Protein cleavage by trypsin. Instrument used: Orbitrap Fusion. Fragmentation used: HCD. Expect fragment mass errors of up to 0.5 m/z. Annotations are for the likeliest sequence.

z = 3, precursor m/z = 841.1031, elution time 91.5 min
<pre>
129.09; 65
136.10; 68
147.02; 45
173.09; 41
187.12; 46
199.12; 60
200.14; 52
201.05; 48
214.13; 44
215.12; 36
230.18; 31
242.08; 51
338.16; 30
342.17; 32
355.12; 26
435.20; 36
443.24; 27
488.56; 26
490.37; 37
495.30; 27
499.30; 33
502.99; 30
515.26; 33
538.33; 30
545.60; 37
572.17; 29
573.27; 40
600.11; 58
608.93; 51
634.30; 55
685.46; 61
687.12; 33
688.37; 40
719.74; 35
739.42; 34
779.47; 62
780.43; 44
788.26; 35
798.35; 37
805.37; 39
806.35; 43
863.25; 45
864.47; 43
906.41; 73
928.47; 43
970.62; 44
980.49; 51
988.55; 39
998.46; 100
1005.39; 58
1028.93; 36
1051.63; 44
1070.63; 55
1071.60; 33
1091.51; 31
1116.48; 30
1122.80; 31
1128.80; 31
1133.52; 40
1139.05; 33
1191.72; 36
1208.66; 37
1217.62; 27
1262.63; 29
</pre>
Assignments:
ion	m/z
y1	147.02
y5	634.30
y6	805.37
y7	906.41
y8	1005.39
y9	1133.52
b2	242.08
b3	355.12
b7	798.35
b9	998.46
b11(2+)	608.93
b20(2+)	1122.80
y1-H2O	129.09
y10-NH3	1217.62
b3-NH3	338.16
b9-H2O	980.49
a2	214.13
Candidate: QLIESNIAEFAATQVTK[Carbamyl]QDIMK
Posterior probability: 0.90
Chemical formula: C109H181N29O37S | Monoisotopic mass: 2520.2894 Da | Intensity explained: 31% | Precursor neutral mass: 2520.287 Da